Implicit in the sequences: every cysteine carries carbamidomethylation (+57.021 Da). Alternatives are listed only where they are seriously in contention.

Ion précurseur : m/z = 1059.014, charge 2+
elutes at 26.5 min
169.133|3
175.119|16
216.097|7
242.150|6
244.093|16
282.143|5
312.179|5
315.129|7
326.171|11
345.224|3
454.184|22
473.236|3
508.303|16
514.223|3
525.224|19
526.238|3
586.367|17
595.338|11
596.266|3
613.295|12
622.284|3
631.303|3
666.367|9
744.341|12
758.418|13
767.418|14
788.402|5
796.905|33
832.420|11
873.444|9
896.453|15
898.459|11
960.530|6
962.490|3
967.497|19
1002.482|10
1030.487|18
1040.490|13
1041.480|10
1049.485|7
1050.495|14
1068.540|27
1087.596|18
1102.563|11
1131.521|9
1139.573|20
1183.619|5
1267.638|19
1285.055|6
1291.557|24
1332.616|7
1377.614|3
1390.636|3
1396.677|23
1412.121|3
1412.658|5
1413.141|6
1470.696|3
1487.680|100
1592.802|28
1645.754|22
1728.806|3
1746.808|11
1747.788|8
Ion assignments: 796.91 = y15^2; 1592.80 = y15; 1068.54 = y10; 1396.68 = y13; 454.18 = b5; 1139.57 = y11; 525.22 = b6; 967.50 = y9; 1267.64 = y12; 508.30 = y4; 244.09 = internal AGD; 175.12 = y1; 896.45 = y8; 1050.50 = prec-NH3^2; 767.42 = y7; 832.42 = y16^2; 595.34 = y5; 326.17 = internal PVE; 666.37 = y6; 1332.62 = b14-H2O; 315.13 = internal AGDA; 1049.49 = b11; 312.18 = y2; 788.40 = y15-NH3^2; 282.14 = b3; 622.28 = b7
Candidate: (pyro)-QVAGDAPVEQATAETASPVHR
Confidence: confident, 99%
Elemental formula: C89H141N27O33
Calculated monoisotopic mass: 2116.0185 Da
Explained intensity: 48%
Taxon: Homo sapiens
Neutral mass: 2116.013 Da
Further peaks fit a co-eluting peptide: GVSQTGTPVCEEDGDAGLGIR [z=2] - 345.22 = y3; 473.24 = b5; 586.37 = y6; 631.30 = b7; 758.42 = y8; 873.44 = y9; 1002.48 = y10; 1131.52 = y11; 1291.56 = y12; 1487.68 = y14; 1645.75 = y16

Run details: Taxonomy: Homo sapiens. The sample: run type: fraction series; strain: Hep3B; material: cells; health: hepatocellular carcinoma; method: Q Exactive, data-dependent LC-MS/MS; fraction: fraction 19. Precursors were fragmented using HCD.